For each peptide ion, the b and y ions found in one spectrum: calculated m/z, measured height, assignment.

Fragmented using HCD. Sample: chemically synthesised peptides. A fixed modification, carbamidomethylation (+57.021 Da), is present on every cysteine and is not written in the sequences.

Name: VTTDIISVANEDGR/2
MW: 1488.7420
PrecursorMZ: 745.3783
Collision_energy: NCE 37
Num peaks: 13
175.12 45 y1
201.12 38 b2
232.14 71 y2
347.17 14 y3
417.20 21 b4
590.25 11 y5
661.29 44 y6
760.36 21 y7
847.39 100 y8
960.47 81 y9
1073.56 18 y10
1188.59 21 y11
1289.63 21 y12

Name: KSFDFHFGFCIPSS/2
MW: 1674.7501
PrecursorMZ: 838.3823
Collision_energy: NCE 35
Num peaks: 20
106.05 1 y1
193.08 13 y2
216.13 2 b2
290.13 100 y3
363.20 1 b3
403.22 4 y4
455.22 2 b7^2
478.23 7 b4
483.73 10 b8^2
557.26 10 b9^2
625.30 5 b5
637.28 16 b10^2
693.82 2 b11^2
762.36 20 b6
909.43 13 b7
966.45 6 b8
1051.47 1 y9
1113.52 10 b9
1273.55 13 b10
1386.63 8 b11

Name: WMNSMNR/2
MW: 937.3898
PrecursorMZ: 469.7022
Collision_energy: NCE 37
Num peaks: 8
175.12 35 y1
254.12 3 y4^2
289.16 10 y2
318.13 5 b2
420.20 10 y3
507.23 32 y4
621.28 100 y5
752.32 82 y6

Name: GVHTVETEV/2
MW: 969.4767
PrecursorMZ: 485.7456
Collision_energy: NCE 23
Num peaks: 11
118.09 70 y1
247.13 9 y2
294.16 4 b3
348.18 7 y3
362.68 10 b7^2
395.20 7 b4
427.21 30 b8^2
494.27 13 b5
623.31 40 b6
724.36 43 b7
853.41 100 b8

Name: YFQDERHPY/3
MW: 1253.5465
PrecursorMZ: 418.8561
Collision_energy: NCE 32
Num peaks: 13
182.08 9 y1
279.13 100 y2
311.14 5 b2
351.17 8 y5^2
408.69 3 y6^2
416.19 4 y3
472.71 10 y7^2
546.25 21 y8^2
572.29 6 y4
701.34 15 y5
816.36 27 y6
839.37 2 b6
944.42 7 y7